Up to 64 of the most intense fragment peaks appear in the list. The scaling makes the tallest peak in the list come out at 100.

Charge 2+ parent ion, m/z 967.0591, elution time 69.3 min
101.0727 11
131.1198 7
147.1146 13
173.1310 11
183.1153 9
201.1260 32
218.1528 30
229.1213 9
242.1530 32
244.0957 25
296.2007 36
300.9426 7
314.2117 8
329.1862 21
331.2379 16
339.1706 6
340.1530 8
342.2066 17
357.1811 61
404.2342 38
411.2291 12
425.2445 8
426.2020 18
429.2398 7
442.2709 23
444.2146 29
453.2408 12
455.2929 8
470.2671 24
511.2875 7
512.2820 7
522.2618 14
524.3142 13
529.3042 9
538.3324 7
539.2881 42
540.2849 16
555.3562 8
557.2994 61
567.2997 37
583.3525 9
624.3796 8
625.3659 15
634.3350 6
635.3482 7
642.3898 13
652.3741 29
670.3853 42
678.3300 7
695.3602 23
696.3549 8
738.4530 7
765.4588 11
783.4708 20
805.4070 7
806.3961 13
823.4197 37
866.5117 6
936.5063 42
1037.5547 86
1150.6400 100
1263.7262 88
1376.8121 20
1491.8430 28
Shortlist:
1) LSLQDIILTLQQYWAK - confident
Elemental formula: C91H145N21O25
Calculated mass: 1932.0720 Da
Bond coverage: 14 of 15
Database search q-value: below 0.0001
Observed mass: 1932.104 Da
Marked peaks: 101.0727 -> imm Q, 147.1146 -> y1+, 173.1310 -> a2+, 183.1153 -> b2-H2O+, 201.1260 -> b2+, 218.1528 -> y2+, 229.1213 -> int DI, 242.1530 -> int LQ, 244.0957 -> int QD, 296.2007 -> b3-H2O+, 314.2117 -> b3+, 329.1862 -> int SLQ, 342.2066 -> int DII, 357.1811 -> int LQD, 404.2342 -> y3+, 425.2445 -> b4-NH3+, 442.2709 -> b4+, 444.2146 -> int SLQD, 455.2929 -> int DIIL, 470.2671 -> int LQDI, 529.3042 -> a5+, 539.2881 -> b5-H2O+, 557.2994 -> b5+, 567.2997 -> y4+, 642.3898 -> a6+, 652.3741 -> b6-H2O+, 670.3853 -> b6+, 678.3300 -> y5-NH3+, 695.3602 -> y5+, 765.4588 -> b7-H2O+, 783.4708 -> b7+, 806.3961 -> y6-NH3+, 823.4197 -> y6+, 936.5063 -> y7+, 1037.5547 -> y8+, 1150.6400 -> y9+, 1263.7262 -> y10+, 1376.8121 -> y11+, 1491.8430 -> y12+

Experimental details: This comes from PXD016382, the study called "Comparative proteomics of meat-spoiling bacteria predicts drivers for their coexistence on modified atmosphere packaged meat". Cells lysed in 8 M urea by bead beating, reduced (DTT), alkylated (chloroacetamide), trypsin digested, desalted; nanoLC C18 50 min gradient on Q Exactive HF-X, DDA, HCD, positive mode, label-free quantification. Sample details: material: bacterial cells; medium: meat simulation medium; time: exponential growth phase. Digestion of the proteins employed trypsin. Data were collected with HCD fragmentation on Q Exactive HF-X.